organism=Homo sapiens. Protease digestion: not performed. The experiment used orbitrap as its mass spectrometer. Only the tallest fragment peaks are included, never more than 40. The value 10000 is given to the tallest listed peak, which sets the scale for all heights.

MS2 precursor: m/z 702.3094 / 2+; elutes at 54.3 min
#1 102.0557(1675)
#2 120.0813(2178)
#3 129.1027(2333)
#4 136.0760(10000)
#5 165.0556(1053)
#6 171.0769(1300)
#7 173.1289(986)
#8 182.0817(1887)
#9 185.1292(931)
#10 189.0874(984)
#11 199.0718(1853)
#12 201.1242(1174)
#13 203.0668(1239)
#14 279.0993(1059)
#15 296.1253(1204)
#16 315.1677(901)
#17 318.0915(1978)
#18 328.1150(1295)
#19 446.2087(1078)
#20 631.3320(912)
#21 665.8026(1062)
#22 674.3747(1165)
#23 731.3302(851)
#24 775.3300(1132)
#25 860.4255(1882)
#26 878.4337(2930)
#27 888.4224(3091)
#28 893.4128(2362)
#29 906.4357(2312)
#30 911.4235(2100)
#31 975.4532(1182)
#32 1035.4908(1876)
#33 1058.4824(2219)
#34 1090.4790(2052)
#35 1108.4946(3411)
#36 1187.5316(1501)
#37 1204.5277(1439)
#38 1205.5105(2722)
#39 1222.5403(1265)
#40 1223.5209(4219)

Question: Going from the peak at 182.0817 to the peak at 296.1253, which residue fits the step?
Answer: The peaks are 114.0436 apart, matching asparagine (N) with residue mass 114.0429.

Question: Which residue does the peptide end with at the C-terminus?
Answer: Y, that is, tyrosine.

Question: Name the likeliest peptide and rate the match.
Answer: ESEFSRGISDNY
Probability correct: 99%
Close rivals: none in contention

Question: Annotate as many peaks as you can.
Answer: y(1) at 182.0817, y(2) at 296.1253, y(8) at 911.4235, y(10) at 1187.5316, b(8) at 906.4357, b(10) at 1108.4946, b(11) at 1222.5403, y(2)-NH3 at 279.0993, y(8)-H2O at 893.4128, b(2)-H2O at 199.0718, b(3)-H2O at 328.1150, b(8)-H2O at 888.4224, b(9)-H2O at 975.4532, b(10)-H2O at 1090.4790, b(11)-H2O at 1204.5277, b(11)-NH3 at 1205.5105, a(1) at 102.0557, a(2) at 189.0874, a(8) at 878.4337, internal-IS-CO at 173.1289, internal-IS at 201.1242, internal-SD at 203.0668, imm. F at 120.0813, imm. Y at 136.0760

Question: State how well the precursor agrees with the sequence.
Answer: +3.0 ppm, based on a calculated m/z of 702.3073.

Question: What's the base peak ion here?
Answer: At m/z 136.0760: imm. Y, corresponding to the immonium ion of tyrosine.

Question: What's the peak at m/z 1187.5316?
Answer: At m/z 1187.5316 the ion is y(10), which denotes the last 10 residues (EFSRGISDNY), charge 1+.

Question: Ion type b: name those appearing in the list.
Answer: b8, b10 and b11.